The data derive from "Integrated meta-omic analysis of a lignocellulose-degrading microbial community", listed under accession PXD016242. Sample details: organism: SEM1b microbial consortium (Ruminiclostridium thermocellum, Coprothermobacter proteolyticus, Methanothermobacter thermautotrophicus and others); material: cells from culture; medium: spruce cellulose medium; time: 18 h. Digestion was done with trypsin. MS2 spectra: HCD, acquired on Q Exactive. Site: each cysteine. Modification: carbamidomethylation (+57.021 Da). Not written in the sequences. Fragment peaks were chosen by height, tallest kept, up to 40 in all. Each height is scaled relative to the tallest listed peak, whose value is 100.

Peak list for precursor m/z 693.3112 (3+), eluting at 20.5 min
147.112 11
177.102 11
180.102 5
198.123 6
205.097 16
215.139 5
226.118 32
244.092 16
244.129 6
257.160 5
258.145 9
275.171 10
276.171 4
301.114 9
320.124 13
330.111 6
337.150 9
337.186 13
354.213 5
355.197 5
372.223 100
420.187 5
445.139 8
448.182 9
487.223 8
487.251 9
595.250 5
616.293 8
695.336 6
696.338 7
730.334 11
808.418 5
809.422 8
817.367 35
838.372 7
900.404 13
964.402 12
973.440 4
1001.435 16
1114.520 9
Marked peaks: 147.112 [y1 +K], 275.171 [y2 +Q], 372.223 [y3 +P], 487.251 [y4 +D], 244.129 [y4^2+], 616.293 [y5 +E], 730.334 [y6 +N], 817.367 [y7 +S], 964.402 [y8 +M[+15.9949]], 205.097 [b2 +FG], 320.124 [b3 +D], 448.182 [b4 +Q], 595.250 [b5 +F], 838.372 [b7 +KD], 1001.435 [b8 +Y], 1114.520 [b9 +L], 257.160 [y2-H2O], 258.145 [y2-NH3], 354.213 [y3-H2O], 355.197 [y3-NH3], 900.404 [y8-CH4SO], 177.102 [a2], 420.187 [a4], 973.440 [a8], 198.123 [internal PQ-CO], 226.118 [internal PQ], 244.092 [internal DQ], 276.171 [internal FK], 301.114 [internal GDQ]
ID: FGDQFKDYLM[+15.9949]SNEDPQK (prob. 99%)
Modified residues: oxidation on M10
Chemical formula: C91H132N22O32S
Theoretical neutral mass: 2076.9099 Da
Bond coverage: 14 of 16
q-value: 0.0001
From protein: Extracellular solute-binding protein family 1 (Cst_c26520, L7VS50)
Protein positions: 405-421
Organism: Thermoclostridium stercorarium
Precursor neutral mass: 2076.912 Da
Order not fixed by the main ion series: F1-G2, K6-D7